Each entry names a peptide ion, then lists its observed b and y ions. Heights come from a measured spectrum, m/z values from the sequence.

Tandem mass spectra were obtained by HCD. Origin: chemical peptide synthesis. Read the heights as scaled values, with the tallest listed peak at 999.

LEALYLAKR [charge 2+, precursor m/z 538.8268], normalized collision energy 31
175.119 = 170 y1+; 243.134 = 829 b2+; 303.214 = 60 y2+; 314.171 = 699 b3+; 325.703 = 80 y5++;
374.251 = 210 y3+; 382.245 = 110 y6++; 417.763 = 639 y7++; 427.255 = 90 b4+; 482.285 = 330 y8++;
487.335 = 380 y4+; 590.318 = 40 b5+; 650.398 = 859 y5+; 703.403 = 20 b6+; 763.482 = 380 y6+;
834.520 = 999 y7+; 963.562 = 200 y8+

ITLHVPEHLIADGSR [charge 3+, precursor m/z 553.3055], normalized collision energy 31
175.119 = 110 y1+; 215.139 = 280 b2+; 319.172 = 460 y3+; 434.199 = 160 y4+; 434.735 = 180 y8++;
464.256 = 759 b8++; 505.237 = 699 y5+; 520.798 = 250 b9++; 547.783 = 430 y10++; 564.350 = 260 b5+;
597.317 = 280 y11++; 618.321 = 999 y6+; 665.847 = 90 y12++; 722.389 = 130 y13++; 731.405 = 390 y7+;
772.913 = 40 y14++; 790.446 = 220 b7+; 927.505 = 130 b8+; 1094.559 = 480 y10+; 1193.627 = 50 y11+

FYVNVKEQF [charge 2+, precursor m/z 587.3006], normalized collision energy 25
166.086 = 180 y1+; 294.145 = 30 y2+; 311.139 = 829 b2+; 410.207 = 90 b3+; 423.187 = 20 y3+;
432.235 = 50 y7++; 504.761 = 40 b8++; 513.766 = 40 y8++; 524.250 = 60 b4+; 551.282 = 240 y4+;
623.319 = 70 b5+; 650.351 = 160 y5+; 764.394 = 589 y6+; 863.462 = 999 y7+; 880.456 = 50 b7+;
1008.515 = 100 b8+; 1026.526 = 120 y8+

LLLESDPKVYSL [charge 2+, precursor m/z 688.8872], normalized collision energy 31
132.102 = 120 y1+; 219.134 = 270 y2+; 227.175 = 999 b2+; 340.259 = 130 b3+; 382.197 = 30 y3+;
469.302 = 40 b4+; 609.361 = 40 y5+; 671.361 = 70 b6+; 706.413 = 919 y6+; 821.440 = 60 y7+;
896.509 = 20 b8+; 908.472 = 250 y8+; 995.577 = 110 b9+; 1037.515 = 240 y9+; 1150.599 = 290 y10+;
1158.641 = 70 b10+; 1245.672 = 20 b11+; 1263.683 = 30 y11+

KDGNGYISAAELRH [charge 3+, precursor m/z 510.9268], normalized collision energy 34
156.077 = 609 y1+; 213.135 = 20 y3++; 244.129 = 70 b2+; 277.656 = 40 y4++; 301.151 = 30 b3+;
312.178 = 100 y2+; 313.174 = 210 y5++; 318.143 = 20 b6++; 348.693 = 120 y6++; 374.685 = 20 b7++;
392.209 = 120 y7++; 415.194 = 40 b4+; 418.201 = 50 b8++; 425.262 = 470 y3+; 448.751 = 20 y8++;
472.215 = 270 b5+; 554.305 = 460 y4+; 625.342 = 749 y5+; 635.278 = 869 b6+; 644.326 = 20 y12++;
688.352 = 40 b13++; 696.379 = 490 y6+; 748.362 = 220 b7+; 783.411 = 999 y7+; 835.394 = 70 b8+;
896.495 = 130 y8+; 906.432 = 70 b9+; 977.469 = 20 b10+

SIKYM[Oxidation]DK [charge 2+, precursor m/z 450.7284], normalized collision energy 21
147.113 = 180 y1+; 201.123 = 290 b2+; 262.140 = 30 y2+; 329.218 = 20 b3+; 350.670 = 659 y5++;
407.212 = 130 y6++; 409.175 = 30 y3+; 492.282 = 30 b4+; 572.238 = 440 y4+; 639.317 = 30 b5+;
700.333 = 999 y5+; 754.344 = 110 b6+

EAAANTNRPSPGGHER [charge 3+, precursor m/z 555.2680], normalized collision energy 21
201.087 = 80 b2+; 272.124 = 50 b3+; 326.662 = 80 y6++; 343.161 = 20 b4+; 418.704 = 20 y8++;
441.220 = 30 y3+; 457.204 = 10 b5+; 496.755 = 30 y9++; 506.744 = 10 b10++; 553.776 = 120 y10++;
555.263 = 999 y5+; 604.300 = 270 y11++; 652.316 = 100 y6+; 661.321 = 450 y12++; 696.840 = 230 y13++;
732.359 = 350 y14++; 767.877 = 20 y15++; 836.401 = 40 y8+

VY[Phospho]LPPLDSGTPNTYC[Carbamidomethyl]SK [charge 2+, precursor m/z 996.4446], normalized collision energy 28
234.145 = 20 y2+; 343.105 = 310 b2+; 394.175 = 50 y3+; 456.189 = 280 b3+; 557.239 = 30 y4+;
658.286 = 20 y5+; 720.327 = 40 y13++; 763.379 = 20 b6+; 768.854 = 999 y14++; 825.396 = 60 y15++;
869.382 = 150 y7+; 878.406 = 10 b7+; 970.430 = 20 y8+; 1027.451 = 40 y9+; 1114.483 = 90 y10+;
1123.507 = 10 b10+; 1229.510 = 60 y11+; 1342.594 = 10 y12+; 1439.647 = 120 y13+; 1536.700 = 200 y14+

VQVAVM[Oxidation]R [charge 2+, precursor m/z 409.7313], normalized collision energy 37
175.119 = 571 y1+; 228.134 = 999 b2+; 246.634 = 36 y4++; 322.154 = 214 y2+; 327.203 = 36 b3+;
421.223 = 214 y3+; 492.260 = 571 y4+; 591.328 = 428 y5+; 719.387 = 36 y6+